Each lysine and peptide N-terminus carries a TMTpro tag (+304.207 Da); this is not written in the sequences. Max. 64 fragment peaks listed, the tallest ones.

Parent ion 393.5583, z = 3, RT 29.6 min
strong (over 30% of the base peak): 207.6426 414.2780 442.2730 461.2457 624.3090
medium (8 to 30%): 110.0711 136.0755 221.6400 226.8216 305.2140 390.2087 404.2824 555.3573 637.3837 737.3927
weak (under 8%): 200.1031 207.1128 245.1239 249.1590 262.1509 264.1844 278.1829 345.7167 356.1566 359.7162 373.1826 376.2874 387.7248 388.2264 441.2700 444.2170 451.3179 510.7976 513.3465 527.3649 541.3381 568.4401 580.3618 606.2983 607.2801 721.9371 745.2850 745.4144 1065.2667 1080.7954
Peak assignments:
110.0711  imm. H
136.0755  imm. Y
200.1031  AQ internal
221.6400  b1^2+
245.1239  y2-17
262.1509  y2
278.1829  b2^2+
305.2140  intact tag
359.7162  b3^2+
373.1826  y3-17
390.2087  y3
414.2780  a1
442.2730  b1
444.2170  y4-17
461.2457  y4
527.3649  a2
555.3573  b2
606.2983  y5-18
607.2801  y5-17
624.3090  y5
737.3927  y6
Candidate: HLYAQSR
Reliability: 99%
Theoretical neutral mass: 1177.6528 Da; Precursor error: +0.2 ppm; Share of listed intensity explained: 75%; Backbone bonds with an ion: 5 of 6; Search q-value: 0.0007

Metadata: Digestion of the proteins employed trypsin. The peptides were measured on Orbitrap Fusion Lumos.